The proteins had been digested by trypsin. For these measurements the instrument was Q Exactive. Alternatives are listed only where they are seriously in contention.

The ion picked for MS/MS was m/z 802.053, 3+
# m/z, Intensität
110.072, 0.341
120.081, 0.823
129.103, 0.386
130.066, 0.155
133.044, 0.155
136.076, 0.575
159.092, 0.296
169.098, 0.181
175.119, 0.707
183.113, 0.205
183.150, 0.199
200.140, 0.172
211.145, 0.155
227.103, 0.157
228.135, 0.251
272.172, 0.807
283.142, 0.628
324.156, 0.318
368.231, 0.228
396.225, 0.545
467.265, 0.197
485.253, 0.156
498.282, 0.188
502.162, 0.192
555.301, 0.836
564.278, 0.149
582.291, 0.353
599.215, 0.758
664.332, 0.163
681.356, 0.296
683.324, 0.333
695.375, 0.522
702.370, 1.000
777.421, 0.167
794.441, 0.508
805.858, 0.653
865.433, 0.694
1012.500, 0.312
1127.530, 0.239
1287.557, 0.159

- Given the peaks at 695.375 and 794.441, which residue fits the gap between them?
  That is a gap of 99.066, so it matches valine (V) (residue mass 99.068).

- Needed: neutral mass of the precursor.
  By the relation M = (m/z − 1.00728) × 3, M is 2403.137 Da.

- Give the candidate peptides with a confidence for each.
  IPANIADVPPEC(+57.02)DFYFGSVHR
Certainty: 99%
Runners-up: none in contention

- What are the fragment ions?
  702.370: y6, 555.301: y5, 120.081: imm(F), 599.215: PPEC(+57.02)D internal, 175.119: y1, 865.433: y7, 805.858: y13++, 283.142: PAN internal, 136.076: imm(Y), 396.225: b4, 695.375: b7, 794.441: b8, 582.291: PANIAD internal, 110.072: imm(H), 324.156: PPE internal, 1012.500: y8, 228.135: NI internal, 1127.530: y9, 368.231: a4, 183.150: a2, 467.265: PANIA internal, 502.162: PEC(+57.02)D internal, 498.282: y4, 169.098: PA internal, 200.140: NI-CO internal, 777.421: b8-NH3, 1287.557: y10, 227.103: PE internal, 133.044: imm(C(cam)), 211.145: b2